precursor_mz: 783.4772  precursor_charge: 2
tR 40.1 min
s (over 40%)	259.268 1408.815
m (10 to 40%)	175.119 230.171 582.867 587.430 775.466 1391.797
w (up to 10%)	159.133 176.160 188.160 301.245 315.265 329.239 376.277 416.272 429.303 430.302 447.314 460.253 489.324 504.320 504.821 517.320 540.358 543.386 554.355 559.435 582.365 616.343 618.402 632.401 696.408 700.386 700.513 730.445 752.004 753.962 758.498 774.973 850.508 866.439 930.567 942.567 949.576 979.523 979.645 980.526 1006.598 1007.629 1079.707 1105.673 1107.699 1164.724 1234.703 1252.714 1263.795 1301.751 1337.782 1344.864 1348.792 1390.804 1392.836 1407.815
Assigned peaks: 230.171 (cleaved tag) | 175.119 (y1) | 587.430 (b1) | 582.365 (b7++) | 504.320 (b5++) | 1007.629 (b5) | 866.439 (y8) | 559.435 (a1) | 700.513 (b2) | 979.523 (y9) | 616.343 (y6) | 460.253 (y4)
Likeliest peptide: (+229.16)-K(+229.16)ISYGVGVER, probability 90%
Mods: a TMT 6/10/11-plex tag on the N-terminus and a TMT 6/10/11-plex tag on K1
Precursor mass error: +3.6 ppm
Share of listed intensity explained: 17%
Backbone bonds with an ion: 7 of 9
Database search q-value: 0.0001
Taxon: Bacillus subtilis
Precursor neutral mass: 1564.940 Da
Stretches of unproven order: S3-Y4, V8-E9

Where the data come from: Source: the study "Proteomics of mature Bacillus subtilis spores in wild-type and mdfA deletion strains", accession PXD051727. Origin (species): Bacillus subtilis PY79. The sample: strain: PY79; material: mature spores; extract: high pH reversed-phase peptide fraction; fraction: 6. Protease for the digest: trypsin. The spectra were recorded on Orbitrap Fusion.